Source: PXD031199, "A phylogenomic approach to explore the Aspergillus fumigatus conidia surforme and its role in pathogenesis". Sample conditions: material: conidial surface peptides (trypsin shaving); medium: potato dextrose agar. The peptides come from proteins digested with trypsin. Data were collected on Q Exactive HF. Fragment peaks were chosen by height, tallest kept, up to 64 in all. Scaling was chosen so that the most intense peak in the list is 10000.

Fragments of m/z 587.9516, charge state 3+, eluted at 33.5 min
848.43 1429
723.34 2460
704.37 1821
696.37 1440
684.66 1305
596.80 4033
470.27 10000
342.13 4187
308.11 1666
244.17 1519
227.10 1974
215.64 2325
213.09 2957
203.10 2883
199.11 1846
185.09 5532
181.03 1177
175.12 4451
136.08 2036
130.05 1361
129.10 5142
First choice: DPELDPNREPEPPTR [90%]
Elemental formula: C74H116N22O28 | Mass error: +0.0 ppm | Cleavages seen: 6 of 14 | Measured neutral mass: 1760.833 Da | Termini: one end was not made by the enzyme | Order not fixed by the main ion series: D1-P2, L4-D5, P6-E9, P10-E11, P12-T14
Explained peaks:
175.12 y(1)
185.09 a(2)
199.11 PT internal
213.09 b(2)
227.10 PE internal
342.13 b(3)
470.27 y(4)
596.80 y(10)^2+
696.37 y(6)
723.34 PNREPE internal